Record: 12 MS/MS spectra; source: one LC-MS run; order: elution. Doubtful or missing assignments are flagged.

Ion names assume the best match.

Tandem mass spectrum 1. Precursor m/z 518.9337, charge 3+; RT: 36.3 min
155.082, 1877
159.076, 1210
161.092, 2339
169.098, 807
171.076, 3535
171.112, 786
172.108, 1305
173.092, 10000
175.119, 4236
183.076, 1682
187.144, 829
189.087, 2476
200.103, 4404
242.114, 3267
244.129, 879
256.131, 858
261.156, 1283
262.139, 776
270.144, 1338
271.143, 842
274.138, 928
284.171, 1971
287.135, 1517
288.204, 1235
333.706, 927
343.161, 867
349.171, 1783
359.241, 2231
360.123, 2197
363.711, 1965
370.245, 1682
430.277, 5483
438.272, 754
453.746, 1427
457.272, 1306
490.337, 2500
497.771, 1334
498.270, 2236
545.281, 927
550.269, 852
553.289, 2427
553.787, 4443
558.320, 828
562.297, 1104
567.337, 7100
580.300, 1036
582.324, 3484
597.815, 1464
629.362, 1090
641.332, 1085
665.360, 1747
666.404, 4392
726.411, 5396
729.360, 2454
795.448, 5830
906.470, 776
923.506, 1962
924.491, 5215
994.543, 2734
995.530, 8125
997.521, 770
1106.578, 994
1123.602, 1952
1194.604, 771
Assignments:
y1: 175.119
y2: 288.204
y3: 359.241
y4: 430.277
y5: 567.337
y5 2+: 284.171
y6: 666.404
y6 2+: 333.706
y7: 795.448
y8: 924.491
y9: 995.530
y9 2+: 498.270
y10 2+: 562.297
y11 2+: 597.815
y12 2+: 641.332
b2: 173.092
b3: 274.138
y8-H2O 2+: 453.746
y10-H2O 2+: 553.289
y10-NH3 2+: 553.787
b2-H2O: 155.082
b3-H2O: 256.131
b4-H2O: 343.161
int SA: 159.076
int TS-CO: 161.092
int TS-H2O: 171.076
int AQ-CO: 172.108
int TS: 189.087
int AQ: 200.103
int AQA: 271.143
int SAQ: 287.135
Match: TATSAQAQ(deam)EVHAALR [favoured, 80%]; TATSAQ(deam)AQEVHAALR [outside chance, 15%]
These differ only in where the modification sits.

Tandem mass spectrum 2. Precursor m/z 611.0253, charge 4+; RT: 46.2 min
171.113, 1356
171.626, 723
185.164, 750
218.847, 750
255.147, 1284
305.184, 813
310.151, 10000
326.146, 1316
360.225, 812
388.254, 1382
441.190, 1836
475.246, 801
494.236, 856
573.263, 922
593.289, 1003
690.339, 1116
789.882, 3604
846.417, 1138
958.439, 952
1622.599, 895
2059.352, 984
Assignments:
y3: 360.225
y4: 475.246
y6: 690.339
y8: 958.439
a2: 171.113
Match: TPQNDSHM(ox)ATAIAEHMTNN(deam)NVK [uncertain, 40%]; TPQNDSHM(ox)ATAIAEHMTN(deam)NNVK [outside chance, 5%]
These differ only in where the modification sits.

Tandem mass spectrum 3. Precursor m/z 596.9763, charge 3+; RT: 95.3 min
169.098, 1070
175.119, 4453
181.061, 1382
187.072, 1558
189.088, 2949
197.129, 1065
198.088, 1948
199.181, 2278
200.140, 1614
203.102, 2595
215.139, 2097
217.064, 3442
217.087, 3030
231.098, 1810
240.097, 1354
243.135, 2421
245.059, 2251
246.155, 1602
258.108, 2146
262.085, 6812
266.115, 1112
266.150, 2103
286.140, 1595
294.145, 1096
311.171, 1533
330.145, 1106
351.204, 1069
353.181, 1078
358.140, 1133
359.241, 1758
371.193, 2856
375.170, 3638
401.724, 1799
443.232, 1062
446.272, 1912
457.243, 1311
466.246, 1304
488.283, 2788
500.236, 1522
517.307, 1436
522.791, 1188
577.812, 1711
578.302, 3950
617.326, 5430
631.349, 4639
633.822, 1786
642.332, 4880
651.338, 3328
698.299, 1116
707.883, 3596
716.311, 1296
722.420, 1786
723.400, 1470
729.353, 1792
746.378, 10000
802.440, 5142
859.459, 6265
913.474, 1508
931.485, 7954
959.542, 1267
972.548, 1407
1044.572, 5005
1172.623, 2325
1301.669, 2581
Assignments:
y1: 175.119
y2: 246.155
y3: 359.241
y4: 488.283
y5: 617.326
y6: 802.440
y6 2+: 401.724
y7: 931.485
y7 2+: 466.246
y8: 1044.572
y8 2+: 522.791
y9: 1172.623
y10: 1301.669
y10 2+: 651.338
y11 2+: 707.883
b2: 262.085
b3: 375.170
y7-H2O: 913.474
y7-H2O 2+: 457.243
y9-H2O 2+: 577.812
y9-NH3 2+: 578.302
y10-H2O 2+: 642.332
b2-CH4SO: 198.088
b2-NH3: 245.059
b3-CH4SO: 311.171
b3-NH3: 358.140
int IE-CO: 215.139
int EQ-H2O: 240.097
int IE: 243.135
int EQ: 258.108
int IEQ-H2O: 353.181
int IEQ: 371.193
int EQIE: 500.236
Match: M(ox)NIIEQIEK(cam)EEIAR [probable, 90%]
Mass error: -0.9 ppm; Backbone bonds with an ion: 12 of 13

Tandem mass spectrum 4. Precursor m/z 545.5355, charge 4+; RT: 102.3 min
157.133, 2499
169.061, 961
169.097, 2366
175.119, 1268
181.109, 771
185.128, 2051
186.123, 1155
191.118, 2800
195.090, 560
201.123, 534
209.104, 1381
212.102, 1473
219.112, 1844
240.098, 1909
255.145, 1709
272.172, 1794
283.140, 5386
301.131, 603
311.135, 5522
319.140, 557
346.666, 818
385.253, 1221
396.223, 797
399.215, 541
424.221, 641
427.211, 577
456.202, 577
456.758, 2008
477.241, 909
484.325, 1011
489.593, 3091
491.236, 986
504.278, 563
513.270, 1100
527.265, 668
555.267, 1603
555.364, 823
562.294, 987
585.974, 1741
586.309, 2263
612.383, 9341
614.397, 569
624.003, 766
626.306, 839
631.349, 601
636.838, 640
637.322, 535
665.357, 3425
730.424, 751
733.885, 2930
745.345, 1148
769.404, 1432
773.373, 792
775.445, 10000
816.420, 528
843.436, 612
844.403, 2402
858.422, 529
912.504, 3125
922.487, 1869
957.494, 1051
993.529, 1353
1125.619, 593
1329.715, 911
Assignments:
y1: 175.119
y2: 272.172
y3: 385.253
y4: 484.325
y5: 555.364
y6: 612.383
y7: 775.445
y8: 912.504
y8 2+: 456.758
y10: 1125.619
y12: 1329.715
y12 2+: 665.357
y13 2+: 733.885
y13 3+: 489.593
y14 2+: 769.404
y14 3+: 513.270
y15 3+: 562.294
y16 3+: 585.974
b2: 169.061
b3: 240.098
b4: 311.135
b5: 424.221
y2-NH3: 255.145
b6-H2O: 477.241
a3: 212.102
a4: 283.140
a5: 396.223
int AL-CO: 157.133
int AH-CO: 181.109
int AL: 185.128
int AF-CO: 191.118
int HG: 195.090
int AH: 209.104
int AF: 219.112
int HY: 301.131
int GFN: 319.140
int AFAH: 427.211
int HGFN: 456.202
y16 3+ 13C: 586.309
Match: (pyro)-EGAALAFAHGFNVHYGAVIPR [favoured, 70%]

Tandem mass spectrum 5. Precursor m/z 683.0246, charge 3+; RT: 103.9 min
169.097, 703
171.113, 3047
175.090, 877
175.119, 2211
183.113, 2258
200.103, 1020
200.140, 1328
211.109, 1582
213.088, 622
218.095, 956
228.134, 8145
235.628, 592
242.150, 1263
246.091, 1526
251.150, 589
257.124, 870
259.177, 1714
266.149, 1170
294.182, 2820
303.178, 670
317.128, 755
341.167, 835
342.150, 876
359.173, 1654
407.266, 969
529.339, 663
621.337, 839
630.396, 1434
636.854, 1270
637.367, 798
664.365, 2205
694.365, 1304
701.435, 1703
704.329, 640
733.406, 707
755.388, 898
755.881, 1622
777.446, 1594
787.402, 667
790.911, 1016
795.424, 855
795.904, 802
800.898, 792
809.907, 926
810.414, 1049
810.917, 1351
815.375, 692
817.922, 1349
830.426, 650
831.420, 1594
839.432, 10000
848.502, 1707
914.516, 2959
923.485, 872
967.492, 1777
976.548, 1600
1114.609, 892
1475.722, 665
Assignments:
y1: 175.119
y2: 303.178
y4: 529.339
y5: 630.396
y6: 701.435
y7: 848.502
y8: 976.548
y13 2+: 755.388
y14 2+: 790.911
y15 2+: 839.432
y18 2+: 967.492
b2: 171.113
b3: 242.150
y15-H2O 2+: 830.426
int GAQ: 257.124
int PAP: 266.149
Match: IGAQPAPTTPDQFATLIQR + a sodium ion in place of a proton (+21.982 Da) (site open) [probable, 90%]

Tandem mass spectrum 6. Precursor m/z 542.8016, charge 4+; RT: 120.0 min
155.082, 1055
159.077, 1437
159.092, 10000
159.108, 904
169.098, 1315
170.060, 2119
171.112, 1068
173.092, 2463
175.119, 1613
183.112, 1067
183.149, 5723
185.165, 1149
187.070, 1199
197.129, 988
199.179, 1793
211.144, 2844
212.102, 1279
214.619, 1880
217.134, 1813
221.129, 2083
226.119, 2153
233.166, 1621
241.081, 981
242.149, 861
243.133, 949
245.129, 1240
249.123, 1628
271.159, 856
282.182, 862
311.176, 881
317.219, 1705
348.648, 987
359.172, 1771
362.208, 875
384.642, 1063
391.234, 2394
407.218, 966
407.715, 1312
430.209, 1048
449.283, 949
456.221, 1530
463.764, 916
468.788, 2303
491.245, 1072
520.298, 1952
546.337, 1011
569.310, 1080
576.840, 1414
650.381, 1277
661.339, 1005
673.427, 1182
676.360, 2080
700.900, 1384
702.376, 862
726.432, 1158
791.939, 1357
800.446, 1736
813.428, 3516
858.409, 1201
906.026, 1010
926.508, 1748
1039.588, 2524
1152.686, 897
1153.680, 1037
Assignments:
y4: 491.245
y5: 676.360
y6: 813.428
y6 2+: 407.218
y7: 926.508
y7 2+: 463.764
y8: 1039.588
y8 2+: 520.298
y9: 1152.686
y9 2+: 576.840
y10 2+: 650.381
y11 2+: 700.900
y14 2+: 800.446
b2: 173.092
b3: 359.172
b4: 456.221
b5: 569.310
y14-NH3 2+: 791.939
b2-H2O: 155.082
int IAG: 242.149
int PIA: 282.182
int TFI: 362.208
imm W: 159.092
y9 13C: 1153.680
Match: TAWPIAGATFILLHK(cam)TQDK [favoured, 70%]

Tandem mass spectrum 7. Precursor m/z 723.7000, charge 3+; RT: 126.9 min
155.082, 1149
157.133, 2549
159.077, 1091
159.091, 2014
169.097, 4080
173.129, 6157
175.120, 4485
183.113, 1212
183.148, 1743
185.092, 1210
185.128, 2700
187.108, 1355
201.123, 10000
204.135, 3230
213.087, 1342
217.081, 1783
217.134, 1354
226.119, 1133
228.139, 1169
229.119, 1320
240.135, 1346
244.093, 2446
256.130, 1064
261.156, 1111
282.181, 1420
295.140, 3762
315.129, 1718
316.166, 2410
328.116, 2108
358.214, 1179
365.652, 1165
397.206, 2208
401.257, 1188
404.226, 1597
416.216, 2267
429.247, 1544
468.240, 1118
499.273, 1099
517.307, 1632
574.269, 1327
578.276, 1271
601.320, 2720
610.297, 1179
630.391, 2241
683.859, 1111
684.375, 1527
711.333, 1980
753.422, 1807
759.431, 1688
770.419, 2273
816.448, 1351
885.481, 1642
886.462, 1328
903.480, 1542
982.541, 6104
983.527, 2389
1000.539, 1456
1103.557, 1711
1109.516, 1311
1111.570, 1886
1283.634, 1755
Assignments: none made
Match: no peptide assigned

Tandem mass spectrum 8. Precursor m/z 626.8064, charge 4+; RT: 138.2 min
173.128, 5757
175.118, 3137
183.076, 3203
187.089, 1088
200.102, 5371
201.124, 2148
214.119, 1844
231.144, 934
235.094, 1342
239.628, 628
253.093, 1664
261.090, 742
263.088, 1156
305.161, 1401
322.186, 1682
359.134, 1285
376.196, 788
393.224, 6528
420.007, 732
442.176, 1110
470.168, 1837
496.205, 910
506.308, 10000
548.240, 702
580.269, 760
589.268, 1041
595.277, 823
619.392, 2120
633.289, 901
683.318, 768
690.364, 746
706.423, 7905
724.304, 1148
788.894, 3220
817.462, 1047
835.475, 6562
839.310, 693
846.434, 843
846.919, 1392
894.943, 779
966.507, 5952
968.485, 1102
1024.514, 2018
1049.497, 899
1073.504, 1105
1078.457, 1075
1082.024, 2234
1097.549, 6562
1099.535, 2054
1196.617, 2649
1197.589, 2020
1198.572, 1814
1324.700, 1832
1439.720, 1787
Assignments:
y1: 175.118
y2: 322.186
y3: 393.224
y4: 506.308
y5: 619.392
y6: 706.423
y7: 835.475
y8: 966.507
y9: 1097.549
y10: 1196.617
y11: 1324.700
y13 2+: 788.894
y17 2+: 1024.514
y18 2+: 1082.024
b3: 214.119
y2-NH3: 305.161
y3-NH3: 376.196
y7-H2O: 817.462
y18-NH3 2+: 1073.504
int SL-CO: 173.128
int AQ: 200.102
int SL: 201.124
int MM-CO: 235.094
int DH: 253.093
int ME: 261.090
int MM: 263.088
int N(deam)GW: 359.134
Match: AAAQN(deam)GWLDHDKVMMESLLAFR [probable, 90%]
Mass error: -0.9 ppm; Backbone bonds with an ion: 15 of 21

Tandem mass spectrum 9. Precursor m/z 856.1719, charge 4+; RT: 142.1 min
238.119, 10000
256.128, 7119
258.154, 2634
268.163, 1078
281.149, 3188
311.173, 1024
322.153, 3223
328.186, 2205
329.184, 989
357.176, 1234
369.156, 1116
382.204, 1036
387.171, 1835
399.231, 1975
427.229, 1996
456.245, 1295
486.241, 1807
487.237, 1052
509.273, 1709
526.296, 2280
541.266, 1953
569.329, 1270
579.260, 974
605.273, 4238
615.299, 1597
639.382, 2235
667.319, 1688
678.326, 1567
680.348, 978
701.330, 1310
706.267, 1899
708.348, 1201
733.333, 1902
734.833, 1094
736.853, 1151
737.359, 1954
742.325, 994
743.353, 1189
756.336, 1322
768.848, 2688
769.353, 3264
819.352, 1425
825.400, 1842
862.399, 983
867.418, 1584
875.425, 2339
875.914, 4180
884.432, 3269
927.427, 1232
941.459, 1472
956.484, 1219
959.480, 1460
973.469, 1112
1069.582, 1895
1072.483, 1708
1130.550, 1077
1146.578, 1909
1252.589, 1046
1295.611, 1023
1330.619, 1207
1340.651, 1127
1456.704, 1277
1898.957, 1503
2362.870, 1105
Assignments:
y2: 322.153
y5: 605.273
y6: 742.325
y14 2+: 733.333
y15 2+: 768.848
y16 2+: 825.400
y17 2+: 875.914
b5: 427.229
b6: 526.296
b7: 639.382
b12: 1130.550
y2-CH4SO: 258.154
y6-CH4SO: 678.326
y13-CH4SO: 1330.619
y14-CH4SO 2+: 701.330
y15-CH4SO 2+: 736.853
b6-NH3: 509.273
b10-NH3: 941.459
a5: 399.231
int VLN(deam): 328.186
int VDAA: 357.176
y15-CH4SO 2+ 13C: 737.359
y15 2+ 13C: 769.353
Match: AGANIVLN(deam)GFGDVDAALATIAATGAQSAHHPADM(ox)R picked at isotope +1 [probable, 90%]
Backbone bonds with an ion: 11 of 34

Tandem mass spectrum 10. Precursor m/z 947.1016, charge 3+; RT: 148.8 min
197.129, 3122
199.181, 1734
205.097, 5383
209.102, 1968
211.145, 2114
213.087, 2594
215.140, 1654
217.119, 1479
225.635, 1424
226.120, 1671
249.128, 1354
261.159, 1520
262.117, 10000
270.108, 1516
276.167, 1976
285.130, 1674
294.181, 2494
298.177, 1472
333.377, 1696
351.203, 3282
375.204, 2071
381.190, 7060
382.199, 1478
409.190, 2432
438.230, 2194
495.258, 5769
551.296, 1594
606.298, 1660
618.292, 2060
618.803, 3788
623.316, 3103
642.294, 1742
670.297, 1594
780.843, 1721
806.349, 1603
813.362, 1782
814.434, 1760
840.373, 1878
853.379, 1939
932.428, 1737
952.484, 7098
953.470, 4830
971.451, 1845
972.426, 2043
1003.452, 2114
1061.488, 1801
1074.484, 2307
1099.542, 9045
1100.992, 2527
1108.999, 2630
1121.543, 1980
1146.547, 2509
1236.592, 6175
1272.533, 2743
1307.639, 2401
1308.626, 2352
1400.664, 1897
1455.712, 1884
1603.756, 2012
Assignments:
y2: 294.181
y3: 351.203
y4: 438.230
y5: 495.258
y9: 952.484
y10: 1099.542
y11: 1236.592
y11 2+: 618.803
y12: 1307.639
b2: 205.097
b3: 262.117
b4: 409.190
b6: 623.316
b9: 972.426
b13: 1272.533
b21 2+: 1108.999
y6-NH3: 606.298
a4: 381.190
int IT-H2O: 197.129
int AH: 209.102
int IT: 215.140
int FI: 261.159
Match: GFGFITPDDGGADLFAHFSEIQGSGFK + a sodium ion in place of a proton (+21.982 Da) (site open) [probable, 90%]

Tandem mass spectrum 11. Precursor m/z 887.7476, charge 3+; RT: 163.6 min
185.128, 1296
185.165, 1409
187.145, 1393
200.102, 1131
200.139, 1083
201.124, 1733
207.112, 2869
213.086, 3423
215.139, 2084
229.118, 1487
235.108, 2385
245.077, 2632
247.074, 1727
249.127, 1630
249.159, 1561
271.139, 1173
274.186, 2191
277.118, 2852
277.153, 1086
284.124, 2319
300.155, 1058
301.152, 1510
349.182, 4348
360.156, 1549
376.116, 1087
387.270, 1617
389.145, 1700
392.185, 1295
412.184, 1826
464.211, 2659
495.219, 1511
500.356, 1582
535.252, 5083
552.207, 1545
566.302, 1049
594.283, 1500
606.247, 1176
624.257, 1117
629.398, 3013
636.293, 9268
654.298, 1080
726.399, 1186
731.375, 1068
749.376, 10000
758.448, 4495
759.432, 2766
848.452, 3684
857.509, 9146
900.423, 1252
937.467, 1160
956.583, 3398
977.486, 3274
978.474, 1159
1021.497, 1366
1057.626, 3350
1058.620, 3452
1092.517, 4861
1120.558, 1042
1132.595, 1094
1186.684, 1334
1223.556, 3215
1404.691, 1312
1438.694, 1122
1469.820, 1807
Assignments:
y3: 349.182
y4: 464.211
y5: 535.252
y6: 636.293
y7: 749.376
y8: 848.452
y9: 977.486
y10: 1092.517
y11: 1223.556
b2: 277.118
b5: 594.283
y7-H2O: 731.375
a2: 249.127
int LMD: 360.156
int MDE: 376.116
Match: FEFGLDEN(deam)GTLTLMDEVLTADSSR [probable, 90%]
Mass error: +1.7 ppm; Backbone bonds with an ion: 11 of 23

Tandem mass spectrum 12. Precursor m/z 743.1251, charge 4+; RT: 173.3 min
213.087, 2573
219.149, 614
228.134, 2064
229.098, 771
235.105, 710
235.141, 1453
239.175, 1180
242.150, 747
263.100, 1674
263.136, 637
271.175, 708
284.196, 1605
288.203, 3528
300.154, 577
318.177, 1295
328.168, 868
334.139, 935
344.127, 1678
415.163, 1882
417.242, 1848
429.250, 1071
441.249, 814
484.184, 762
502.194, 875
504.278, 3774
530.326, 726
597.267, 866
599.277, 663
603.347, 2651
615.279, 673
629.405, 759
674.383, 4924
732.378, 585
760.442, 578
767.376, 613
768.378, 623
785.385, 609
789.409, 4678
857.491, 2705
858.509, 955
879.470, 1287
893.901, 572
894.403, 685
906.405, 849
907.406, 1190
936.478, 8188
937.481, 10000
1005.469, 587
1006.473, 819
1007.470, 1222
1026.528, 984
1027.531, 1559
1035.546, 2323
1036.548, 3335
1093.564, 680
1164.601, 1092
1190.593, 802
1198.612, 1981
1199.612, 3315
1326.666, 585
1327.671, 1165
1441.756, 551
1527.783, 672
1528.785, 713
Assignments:
y3: 318.177
y4: 417.242
y5: 530.326
y6: 629.405
y7: 760.442
y8: 857.491
y8 2+: 429.250
y10: 1093.564
y11: 1164.601
y14 2+: 732.378
b2: 228.134
b18 2+: 1007.470
b24 2+: 1326.666
Match: NLGFDPLKDFEMVGEIADVPMVLVGNK and a sodium ion in place of a proton (+21.982 Da), position not fixed by the fragments [uncertain, 40%]

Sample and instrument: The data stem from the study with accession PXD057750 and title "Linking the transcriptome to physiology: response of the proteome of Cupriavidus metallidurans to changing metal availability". Sample origin: Cupriavidus metallidurans CH34. Digestion protease: trypsin. Acquired on Orbitrap Exploris 480 with HCD.